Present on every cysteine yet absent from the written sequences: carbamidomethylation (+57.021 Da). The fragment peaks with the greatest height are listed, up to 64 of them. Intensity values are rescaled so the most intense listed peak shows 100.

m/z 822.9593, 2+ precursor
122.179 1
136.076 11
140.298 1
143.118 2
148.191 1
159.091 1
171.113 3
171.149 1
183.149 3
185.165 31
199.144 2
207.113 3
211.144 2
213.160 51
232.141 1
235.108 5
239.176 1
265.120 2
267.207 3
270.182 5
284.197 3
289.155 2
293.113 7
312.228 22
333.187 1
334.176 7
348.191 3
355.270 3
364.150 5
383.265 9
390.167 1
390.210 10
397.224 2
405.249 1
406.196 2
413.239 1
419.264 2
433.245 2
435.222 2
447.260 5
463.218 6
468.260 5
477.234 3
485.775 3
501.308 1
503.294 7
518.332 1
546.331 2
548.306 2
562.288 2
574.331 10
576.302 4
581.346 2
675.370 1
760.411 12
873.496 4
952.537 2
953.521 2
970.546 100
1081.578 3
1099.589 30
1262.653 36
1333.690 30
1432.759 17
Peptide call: IVVAYEPIWAIGTGR
Match probability: 99%
Alternative assignments: nothing close
Mods: none | Monoisotopic mass: 1643.9035 Da | Mass error: +0.3 ppm | Share of listed intensity explained: 92% | Cleavages seen: 12 of 14 | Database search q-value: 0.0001 | Source protein: Triosephosphate isomerase (tpiA, A0A857DL47) | Species: Dehalobacter restrictus | Precursor neutral mass: 1643.904 Da
Fragment annotation:
122.179 1 none
136.076 11 immonium Y
140.298 1 none
143.118 2 internal VA-CO
148.191 1 none
159.091 1 immonium W
171.113 3 internal VA
171.149 1 internal VV-CO
183.149 3 internal PI-CO
185.165 31 a2
199.144 2 internal VV
207.113 3 internal AY-CO
211.144 2 internal PI
213.160 51 b2
232.141 1 y2
235.108 5 internal AY
239.176 1 none
265.120 2 internal YE-CO
267.207 3 none
270.182 5 internal VVA
284.197 3 none
289.155 2 none
293.113 7 internal YE
312.228 22 b3
333.187 1 y3
334.176 7 internal VAY
348.191 3 none
355.270 3 a4
364.150 5 internal AYE
383.265 9 b4
390.167 1 internal YEP
390.210 10 y4
397.224 2 internal PIW
405.249 1 none
406.196 2 none
413.239 1 none
419.264 2 none
433.245 2 internal VVAY
435.222 2 none
447.260 5 none
463.218 6 internal VAYE
468.260 5 internal PIWA
477.234 3 none
485.775 3 y9(2+)
501.308 1 none
503.294 7 y5
518.332 1 a5
546.331 2 b5
548.306 2 none
562.288 2 none
574.331 10 y6
576.302 4 none
581.346 2 internal PIWAI
675.370 1 b6
760.411 12 y7
873.496 4 y8
952.537 2 y9-H2O
953.521 2 y9-NH3
970.546 100 y9
1081.578 3 y10-H2O
1099.589 30 y10
1262.653 36 y11
1333.690 30 y12
1432.759 17 y13

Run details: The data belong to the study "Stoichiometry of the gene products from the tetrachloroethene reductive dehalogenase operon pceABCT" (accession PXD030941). The sample was sourced from Dehalobacter restrictus. Cleaved with trypsin. Acquisition details: instrument Orbitrap Exploris 480, fragmentation HCD.